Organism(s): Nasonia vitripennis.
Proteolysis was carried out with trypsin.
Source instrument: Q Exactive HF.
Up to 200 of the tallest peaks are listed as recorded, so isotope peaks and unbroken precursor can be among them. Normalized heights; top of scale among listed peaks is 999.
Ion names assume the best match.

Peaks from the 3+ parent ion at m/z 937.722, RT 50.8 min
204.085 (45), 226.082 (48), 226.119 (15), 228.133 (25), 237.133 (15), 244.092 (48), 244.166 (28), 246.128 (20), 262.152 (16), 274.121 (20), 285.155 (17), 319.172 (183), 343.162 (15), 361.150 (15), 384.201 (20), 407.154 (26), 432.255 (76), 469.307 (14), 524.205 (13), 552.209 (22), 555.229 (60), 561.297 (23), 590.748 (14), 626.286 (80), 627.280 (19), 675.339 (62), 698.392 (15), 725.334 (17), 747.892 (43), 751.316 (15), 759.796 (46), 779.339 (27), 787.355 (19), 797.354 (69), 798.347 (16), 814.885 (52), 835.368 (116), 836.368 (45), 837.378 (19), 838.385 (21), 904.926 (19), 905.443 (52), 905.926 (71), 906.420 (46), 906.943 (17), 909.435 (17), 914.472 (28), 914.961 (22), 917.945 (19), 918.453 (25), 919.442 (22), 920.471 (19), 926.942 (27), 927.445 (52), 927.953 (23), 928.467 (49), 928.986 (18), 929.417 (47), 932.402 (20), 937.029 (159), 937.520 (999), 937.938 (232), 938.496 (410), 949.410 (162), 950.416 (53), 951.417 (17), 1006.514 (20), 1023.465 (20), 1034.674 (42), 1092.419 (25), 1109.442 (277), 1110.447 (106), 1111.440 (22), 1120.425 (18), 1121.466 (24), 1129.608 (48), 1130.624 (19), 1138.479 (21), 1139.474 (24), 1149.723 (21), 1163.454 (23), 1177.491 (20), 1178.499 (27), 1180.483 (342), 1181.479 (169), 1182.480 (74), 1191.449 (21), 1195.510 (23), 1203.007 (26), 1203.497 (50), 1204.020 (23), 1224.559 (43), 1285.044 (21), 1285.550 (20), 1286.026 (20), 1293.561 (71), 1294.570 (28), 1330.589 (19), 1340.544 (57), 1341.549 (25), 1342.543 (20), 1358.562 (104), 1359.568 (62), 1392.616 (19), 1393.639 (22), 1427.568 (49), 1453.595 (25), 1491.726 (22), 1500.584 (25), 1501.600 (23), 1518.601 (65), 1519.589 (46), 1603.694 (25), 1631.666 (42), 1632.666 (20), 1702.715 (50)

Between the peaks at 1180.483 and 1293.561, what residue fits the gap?
Observed difference: 113.078. Matching residue: leucine or isoleucine (L/I). Residue mass: 113.084.

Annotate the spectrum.
226.082 -> b2-H2O, 244.092 -> b2, 246.128 -> C[Carbamidomethyl]I-CO internal, 262.152 -> y2, 274.121 -> C[Carbamidomethyl]I internal, 319.172 -> y3, 407.154 -> b3, 432.255 -> y4, 552.209 -> b4-H2O, 555.229 -> y9 2+, 561.297 -> y5, 590.748 -> y10 2+, 675.339 -> y6, 759.796 -> b12 2+, 779.339 -> b6-H2O, 797.354 -> b6, 835.368 -> y7, 836.368 -> y7 isotope, 837.378 -> y7 2nd isotope, 932.402 -> y8-NH3, 949.410 -> y8, 950.416 -> y8 isotope, 951.417 -> y8 2nd isotope, 1023.465 -> b8, 1092.419 -> y9-NH3, 1109.442 -> y9, 1110.447 -> y9 isotope, 1121.466 -> y19 2+, 1138.479 -> b9, 1139.474 -> b9 isotope, 1163.454 -> y10-NH3, 1177.491 -> b10-H2O, 1178.499 -> b10-H2O isotope, 1180.483 -> y10, 1181.479 -> y10 isotope, 1182.480 -> y10 2nd isotope, 1195.510 -> b10, 1203.007 -> y20 2+, 1293.561 -> y11, 1294.570 -> y11 isotope, 1340.544 -> b11-H2O, 1341.549 -> b11-H2O isotope, 1342.543 -> b11-H2O 2nd isotope, 1358.562 -> b11, 1359.568 -> b11 isotope, 1453.595 -> y12, 1500.584 -> b12-H2O, 1501.600 -> b12-H2O isotope, 1518.601 -> b12, 1631.666 -> b13, 1632.666 -> b13 isotope, 1702.715 -> b14

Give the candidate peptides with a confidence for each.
{"ENYYARPEDGYC[Carbamidomethyl]IAC[Carbamidomethyl]NC[Carbamidomethyl]NEIGSR": 0.99}